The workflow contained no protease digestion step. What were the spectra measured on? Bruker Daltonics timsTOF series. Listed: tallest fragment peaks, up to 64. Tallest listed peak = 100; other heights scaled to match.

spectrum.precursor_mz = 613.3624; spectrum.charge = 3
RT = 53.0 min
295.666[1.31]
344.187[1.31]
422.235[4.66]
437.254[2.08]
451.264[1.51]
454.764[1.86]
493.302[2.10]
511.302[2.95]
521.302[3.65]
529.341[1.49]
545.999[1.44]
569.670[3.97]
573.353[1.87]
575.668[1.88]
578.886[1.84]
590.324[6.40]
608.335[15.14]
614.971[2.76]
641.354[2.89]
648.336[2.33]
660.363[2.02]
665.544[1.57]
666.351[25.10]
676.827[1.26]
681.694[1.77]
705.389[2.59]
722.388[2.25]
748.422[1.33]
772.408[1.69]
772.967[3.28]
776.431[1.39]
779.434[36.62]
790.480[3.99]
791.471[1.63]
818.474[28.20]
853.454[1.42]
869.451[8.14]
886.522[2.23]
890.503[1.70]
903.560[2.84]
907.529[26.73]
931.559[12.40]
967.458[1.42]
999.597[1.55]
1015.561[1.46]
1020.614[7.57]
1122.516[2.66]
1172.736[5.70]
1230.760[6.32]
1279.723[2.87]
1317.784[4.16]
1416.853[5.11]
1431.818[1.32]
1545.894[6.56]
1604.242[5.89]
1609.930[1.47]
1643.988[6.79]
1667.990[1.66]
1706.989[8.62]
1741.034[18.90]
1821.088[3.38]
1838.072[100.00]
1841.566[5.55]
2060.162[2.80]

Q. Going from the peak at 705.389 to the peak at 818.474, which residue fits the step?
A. The distance between the peaks is 113.085, which fits the residue mass of leucine or isoleucine (L/I), 113.084.

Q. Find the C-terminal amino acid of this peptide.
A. L/I = leucine or isoleucine.

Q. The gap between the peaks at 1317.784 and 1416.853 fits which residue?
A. Gap: 99.069 | Match: valine (V) | Residue mass: 99.068

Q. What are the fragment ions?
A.
ion	m/z
b4	422.235
b5	521.302
b6-H2O	590.324
b6	608.335
y6-H2O	648.336
y6	666.351
b7	705.389
y14++	772.967
y7	779.434
a8	790.480
a8 M+1	791.471
b8	818.474
y8-NH3	890.503
a9	903.560
y8	907.529
b9	931.559
y9	1020.614
b11	1172.736
y11	1230.760
y12	1317.784
y13	1416.853
y15	1643.988
b16	1706.989
y16	1741.034
precursor	1838.072

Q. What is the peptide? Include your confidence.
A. PPVQVSPLIKLGRYSAL - 0.99

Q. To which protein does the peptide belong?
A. ATP synthase F(0) complex subunit e, mitochondrial (ATP5ME, P56385), residues 3 to 19.